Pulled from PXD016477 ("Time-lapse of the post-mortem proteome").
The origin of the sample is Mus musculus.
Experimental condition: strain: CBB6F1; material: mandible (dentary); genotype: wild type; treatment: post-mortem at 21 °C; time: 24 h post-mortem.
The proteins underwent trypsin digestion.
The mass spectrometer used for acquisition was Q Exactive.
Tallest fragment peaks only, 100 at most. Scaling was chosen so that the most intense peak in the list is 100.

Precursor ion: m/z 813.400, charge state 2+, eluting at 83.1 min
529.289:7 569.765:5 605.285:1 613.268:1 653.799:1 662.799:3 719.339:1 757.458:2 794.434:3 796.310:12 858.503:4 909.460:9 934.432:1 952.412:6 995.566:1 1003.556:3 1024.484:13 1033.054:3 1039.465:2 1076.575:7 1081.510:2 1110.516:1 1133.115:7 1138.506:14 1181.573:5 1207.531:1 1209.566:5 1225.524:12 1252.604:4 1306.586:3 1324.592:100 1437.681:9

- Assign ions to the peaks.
  b(4) 529.29, b(7) +PPA 794.43, b(8) +D 909.46, b(9) +D 1024.48, b(10) +G 1081.51, b(11)++ +G 569.77, b(12) +A 1209.57, b(12)++ 605.29, b(13) +D 1324.59, b(13)++ 662.80, b(14) +I 1437.68, b(14)++ 719.34, b(13)-H2O 1306.59, b(13)-H2O++ 653.80, a(12) 1181.57

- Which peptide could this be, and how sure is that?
  VSWRPPADDGGADILG (very high)

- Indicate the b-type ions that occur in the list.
  b4, b7, b8, b9, b10, b11, b12, b13 and b14.

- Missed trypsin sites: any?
  It has none.